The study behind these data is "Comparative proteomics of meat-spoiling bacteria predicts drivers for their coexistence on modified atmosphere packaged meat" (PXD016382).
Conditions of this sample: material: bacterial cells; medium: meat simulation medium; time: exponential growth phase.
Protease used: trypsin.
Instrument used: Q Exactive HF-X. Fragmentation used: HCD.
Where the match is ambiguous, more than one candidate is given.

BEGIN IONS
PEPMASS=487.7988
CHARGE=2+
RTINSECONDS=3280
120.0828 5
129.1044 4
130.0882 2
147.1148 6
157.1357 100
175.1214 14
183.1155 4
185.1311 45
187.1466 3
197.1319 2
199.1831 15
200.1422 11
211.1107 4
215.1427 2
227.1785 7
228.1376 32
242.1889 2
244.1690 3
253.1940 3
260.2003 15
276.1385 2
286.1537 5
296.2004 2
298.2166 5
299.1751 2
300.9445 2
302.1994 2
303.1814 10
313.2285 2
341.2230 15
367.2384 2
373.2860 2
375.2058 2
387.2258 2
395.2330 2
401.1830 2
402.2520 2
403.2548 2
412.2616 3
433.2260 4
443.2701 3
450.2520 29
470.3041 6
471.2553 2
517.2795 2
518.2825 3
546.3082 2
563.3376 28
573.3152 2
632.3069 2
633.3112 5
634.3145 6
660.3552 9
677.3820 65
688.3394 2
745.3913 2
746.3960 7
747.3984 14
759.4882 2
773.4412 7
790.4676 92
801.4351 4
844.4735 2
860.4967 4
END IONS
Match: AILNLFQR
Reliability: very strong, 99%
PTMs: none; Formula: C45H75N13O11; Theoretical neutral mass: 973.5709 Da; Backbone bonds with an ion: 6 of 7; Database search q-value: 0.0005; Source protein: Z1 domain-containing protein (MX635_10170, A0AAW8RBB1); Position in protein: 300-307; Taxon: Carnobacterium divergens; Measured neutral mass: 973.583 Da
Fragment assignments:
Imm-F 120.0828
a2 157.1357
y1 175.1214
b2 185.1311
internal-IL-CO 199.1831
internal-LN-CO 200.1422
internal-IL 227.1785
internal-LN 228.1376
internal-FQ 276.1385
y2-NH3 286.1537
b3 298.2166
y2 303.1814
internal-ILN 341.2230
internal-NLF 375.2058
y6-NH3 2+ 387.2258
b4-NH3 395.2330
b4 412.2616
y3-NH3 433.2260
y3 450.2520
y4-NH3 546.3082
y4 563.3376
y5-NH3 660.3552
y5 677.3820
y6-NH3 773.4412
y6 790.4676